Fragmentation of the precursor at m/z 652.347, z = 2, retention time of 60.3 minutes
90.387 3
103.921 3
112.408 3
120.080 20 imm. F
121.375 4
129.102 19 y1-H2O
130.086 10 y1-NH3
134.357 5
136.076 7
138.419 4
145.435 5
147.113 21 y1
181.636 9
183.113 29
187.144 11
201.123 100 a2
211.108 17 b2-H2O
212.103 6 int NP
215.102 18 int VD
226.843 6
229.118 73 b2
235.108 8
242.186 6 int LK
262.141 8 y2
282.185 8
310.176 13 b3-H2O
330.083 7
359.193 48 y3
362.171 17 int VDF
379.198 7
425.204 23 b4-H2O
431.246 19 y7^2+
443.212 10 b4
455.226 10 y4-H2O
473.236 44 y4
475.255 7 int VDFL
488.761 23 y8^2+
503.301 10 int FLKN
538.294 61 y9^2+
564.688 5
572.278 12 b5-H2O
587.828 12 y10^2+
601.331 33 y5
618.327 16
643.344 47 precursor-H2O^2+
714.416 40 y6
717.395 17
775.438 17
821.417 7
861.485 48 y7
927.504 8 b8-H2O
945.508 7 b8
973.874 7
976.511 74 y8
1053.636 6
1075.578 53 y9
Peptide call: EVVDFLKNPDK
Confidence in the match: 99%
PTMs: none; Chemical formula: C59H94N14O19; Monoisotopic mass: 1302.6820 Da; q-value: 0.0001; Precursor neutral mass: 1302.679 Da

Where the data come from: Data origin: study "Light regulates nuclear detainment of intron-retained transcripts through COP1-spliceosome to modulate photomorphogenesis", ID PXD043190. The sample analysed here came from Arabidopsis thaliana. Sample conditions: genotype: DCS1 overexpression (YFP tag); treatment: immunoprecipitation bait DCS1 (YFP tag). The protease used was trypsin. Data were collected with HCD fragmentation on Orbitrap Fusion.